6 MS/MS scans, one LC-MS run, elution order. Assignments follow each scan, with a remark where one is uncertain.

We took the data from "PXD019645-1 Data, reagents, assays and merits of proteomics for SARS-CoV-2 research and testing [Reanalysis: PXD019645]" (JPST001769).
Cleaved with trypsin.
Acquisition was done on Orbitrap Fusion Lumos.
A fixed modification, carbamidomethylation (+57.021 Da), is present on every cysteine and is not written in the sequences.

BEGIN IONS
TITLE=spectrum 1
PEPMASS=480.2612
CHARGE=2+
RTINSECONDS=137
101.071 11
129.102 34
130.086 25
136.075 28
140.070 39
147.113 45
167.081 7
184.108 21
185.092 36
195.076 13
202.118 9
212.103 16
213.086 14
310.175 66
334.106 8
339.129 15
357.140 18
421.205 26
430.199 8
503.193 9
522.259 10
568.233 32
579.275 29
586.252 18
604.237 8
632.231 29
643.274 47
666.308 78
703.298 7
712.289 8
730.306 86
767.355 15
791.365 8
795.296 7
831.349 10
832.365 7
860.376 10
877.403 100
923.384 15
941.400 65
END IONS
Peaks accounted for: none
Candidate sequences: not identified

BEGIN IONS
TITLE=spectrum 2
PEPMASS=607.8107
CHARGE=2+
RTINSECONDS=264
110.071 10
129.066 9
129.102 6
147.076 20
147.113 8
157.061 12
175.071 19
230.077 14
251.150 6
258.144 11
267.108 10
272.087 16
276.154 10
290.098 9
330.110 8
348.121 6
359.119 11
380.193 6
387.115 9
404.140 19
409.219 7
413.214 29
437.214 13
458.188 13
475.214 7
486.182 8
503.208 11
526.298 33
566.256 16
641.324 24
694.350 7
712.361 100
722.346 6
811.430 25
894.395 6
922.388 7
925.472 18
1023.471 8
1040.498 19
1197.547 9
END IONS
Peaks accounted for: none
Candidate sequences: none found

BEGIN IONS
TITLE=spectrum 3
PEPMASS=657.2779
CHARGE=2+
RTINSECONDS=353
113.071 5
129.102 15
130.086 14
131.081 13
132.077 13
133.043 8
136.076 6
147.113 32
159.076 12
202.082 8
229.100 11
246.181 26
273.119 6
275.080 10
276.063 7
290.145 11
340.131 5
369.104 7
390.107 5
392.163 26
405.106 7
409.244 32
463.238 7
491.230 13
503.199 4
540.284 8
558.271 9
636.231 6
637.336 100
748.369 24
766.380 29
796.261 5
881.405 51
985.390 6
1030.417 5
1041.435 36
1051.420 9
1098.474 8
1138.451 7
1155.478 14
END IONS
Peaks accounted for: 881.405 = y7 | 1041.435 = y8 | 133.043 = imm(C(cam)) | 273.119 = b4
Candidate sequences:
1) AGGSCFRECGGR - 45%

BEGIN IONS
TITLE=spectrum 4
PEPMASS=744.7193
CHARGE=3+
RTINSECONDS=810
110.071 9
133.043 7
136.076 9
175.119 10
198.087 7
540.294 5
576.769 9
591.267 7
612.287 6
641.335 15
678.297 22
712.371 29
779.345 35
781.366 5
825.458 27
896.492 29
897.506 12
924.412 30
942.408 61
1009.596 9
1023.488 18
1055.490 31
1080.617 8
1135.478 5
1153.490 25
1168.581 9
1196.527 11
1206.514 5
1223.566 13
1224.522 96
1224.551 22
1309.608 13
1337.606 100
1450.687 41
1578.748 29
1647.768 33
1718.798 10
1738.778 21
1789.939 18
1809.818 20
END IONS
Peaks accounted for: none
Candidate sequences: unknown

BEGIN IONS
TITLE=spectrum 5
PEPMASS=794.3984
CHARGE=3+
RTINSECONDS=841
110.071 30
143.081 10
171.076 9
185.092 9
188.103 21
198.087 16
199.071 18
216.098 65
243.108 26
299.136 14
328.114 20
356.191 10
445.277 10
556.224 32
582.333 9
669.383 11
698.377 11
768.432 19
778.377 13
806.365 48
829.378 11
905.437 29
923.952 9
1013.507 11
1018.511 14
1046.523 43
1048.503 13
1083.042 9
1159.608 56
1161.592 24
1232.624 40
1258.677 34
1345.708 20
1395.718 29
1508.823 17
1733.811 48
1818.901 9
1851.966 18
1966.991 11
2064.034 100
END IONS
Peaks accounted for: none
Candidate sequences: no reliable match

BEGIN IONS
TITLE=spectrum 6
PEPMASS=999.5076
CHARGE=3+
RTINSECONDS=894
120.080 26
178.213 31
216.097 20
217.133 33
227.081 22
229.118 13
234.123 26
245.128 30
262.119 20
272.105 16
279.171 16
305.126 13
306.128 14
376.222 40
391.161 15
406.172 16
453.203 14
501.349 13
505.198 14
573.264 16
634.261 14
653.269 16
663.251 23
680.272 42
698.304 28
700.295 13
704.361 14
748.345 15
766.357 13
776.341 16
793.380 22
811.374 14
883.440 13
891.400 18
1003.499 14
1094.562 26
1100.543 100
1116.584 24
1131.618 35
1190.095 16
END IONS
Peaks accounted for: none
Candidate sequences: not identified